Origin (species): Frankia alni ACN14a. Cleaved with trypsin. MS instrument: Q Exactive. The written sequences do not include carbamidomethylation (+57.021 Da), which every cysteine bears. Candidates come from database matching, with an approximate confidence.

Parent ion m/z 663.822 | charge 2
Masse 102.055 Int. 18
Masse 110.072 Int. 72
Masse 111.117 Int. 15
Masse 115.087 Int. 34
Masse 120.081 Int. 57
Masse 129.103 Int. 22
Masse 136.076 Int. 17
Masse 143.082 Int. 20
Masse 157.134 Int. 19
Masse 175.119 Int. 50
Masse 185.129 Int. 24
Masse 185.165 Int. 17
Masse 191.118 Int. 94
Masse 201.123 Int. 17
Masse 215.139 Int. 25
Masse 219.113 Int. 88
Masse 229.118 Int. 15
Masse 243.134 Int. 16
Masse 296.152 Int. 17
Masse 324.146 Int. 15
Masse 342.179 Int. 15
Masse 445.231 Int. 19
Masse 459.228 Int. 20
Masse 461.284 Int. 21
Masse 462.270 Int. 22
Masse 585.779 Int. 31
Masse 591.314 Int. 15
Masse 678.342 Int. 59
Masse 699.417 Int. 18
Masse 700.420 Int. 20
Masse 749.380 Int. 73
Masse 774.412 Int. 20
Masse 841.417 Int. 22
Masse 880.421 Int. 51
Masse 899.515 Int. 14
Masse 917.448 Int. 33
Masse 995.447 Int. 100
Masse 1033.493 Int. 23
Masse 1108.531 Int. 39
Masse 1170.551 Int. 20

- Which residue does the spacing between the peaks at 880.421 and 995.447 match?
  The match is aspartate (D): gap 115.026, residue mass 115.027.

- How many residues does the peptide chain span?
  12 residues long.

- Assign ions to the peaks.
  y9 at 995.447, a2 at 191.118, b2 at 219.113, y7 at 749.380, y6 at 678.342, immonium F at 120.081, y8 at 880.421, y1 at 175.119, y10 at 1108.531, y4 at 462.270, immonium E at 102.055, int TV at 201.123, y5 at 591.314, int ID at 229.118

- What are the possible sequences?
  AFIDMASESTVR
Match confidence: near certain

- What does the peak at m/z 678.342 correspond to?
  m/z: 678.342 | Ion: y6 | Description: the last 6 residues (SESTVR), charge 1+